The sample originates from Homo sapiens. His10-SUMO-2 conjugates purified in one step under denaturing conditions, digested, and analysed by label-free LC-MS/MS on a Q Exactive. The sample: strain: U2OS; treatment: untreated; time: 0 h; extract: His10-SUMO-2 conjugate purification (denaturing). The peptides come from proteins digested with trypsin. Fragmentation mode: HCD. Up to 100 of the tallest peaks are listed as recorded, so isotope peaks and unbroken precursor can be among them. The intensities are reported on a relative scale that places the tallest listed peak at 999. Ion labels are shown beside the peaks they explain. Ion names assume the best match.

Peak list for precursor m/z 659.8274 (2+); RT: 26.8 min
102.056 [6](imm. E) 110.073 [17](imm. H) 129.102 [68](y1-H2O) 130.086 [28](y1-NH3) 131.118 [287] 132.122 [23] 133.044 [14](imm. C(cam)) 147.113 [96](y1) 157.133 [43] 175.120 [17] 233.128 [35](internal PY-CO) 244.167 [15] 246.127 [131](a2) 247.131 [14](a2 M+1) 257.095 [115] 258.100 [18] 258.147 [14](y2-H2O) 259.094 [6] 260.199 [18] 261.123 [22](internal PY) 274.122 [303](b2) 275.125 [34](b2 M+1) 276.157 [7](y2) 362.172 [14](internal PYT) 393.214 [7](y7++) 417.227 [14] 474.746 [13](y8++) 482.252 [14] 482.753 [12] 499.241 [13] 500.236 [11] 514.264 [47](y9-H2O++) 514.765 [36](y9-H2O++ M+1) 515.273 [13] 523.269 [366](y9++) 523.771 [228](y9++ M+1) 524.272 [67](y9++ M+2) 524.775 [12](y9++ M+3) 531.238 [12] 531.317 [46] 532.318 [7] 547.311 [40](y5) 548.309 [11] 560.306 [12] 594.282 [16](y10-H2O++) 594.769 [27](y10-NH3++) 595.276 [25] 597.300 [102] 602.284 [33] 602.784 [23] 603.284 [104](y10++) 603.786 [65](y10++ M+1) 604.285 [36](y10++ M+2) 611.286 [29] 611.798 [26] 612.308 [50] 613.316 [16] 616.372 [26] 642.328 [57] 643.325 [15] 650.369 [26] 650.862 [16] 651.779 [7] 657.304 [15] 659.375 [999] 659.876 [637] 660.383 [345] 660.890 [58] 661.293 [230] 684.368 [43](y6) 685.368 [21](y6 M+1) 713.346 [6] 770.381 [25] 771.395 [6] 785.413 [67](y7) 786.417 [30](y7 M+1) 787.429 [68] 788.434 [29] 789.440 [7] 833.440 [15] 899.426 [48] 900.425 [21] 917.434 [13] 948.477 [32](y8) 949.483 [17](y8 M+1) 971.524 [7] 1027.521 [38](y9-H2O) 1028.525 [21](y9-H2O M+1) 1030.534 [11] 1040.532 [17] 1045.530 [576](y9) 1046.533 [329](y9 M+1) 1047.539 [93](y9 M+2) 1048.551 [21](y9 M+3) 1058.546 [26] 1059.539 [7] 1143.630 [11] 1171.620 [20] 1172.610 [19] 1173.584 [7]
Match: LC(+57.02)PYTHGTLEK - 99%
Mods: carbamidomethylation on C2; Monoisotopic mass: 1317.6387 Da; Error: +1.2 ppm; Cleavages seen: 8 of 10; Observed mass: 1317.640 Da; Stretches of unproven order: G7-L9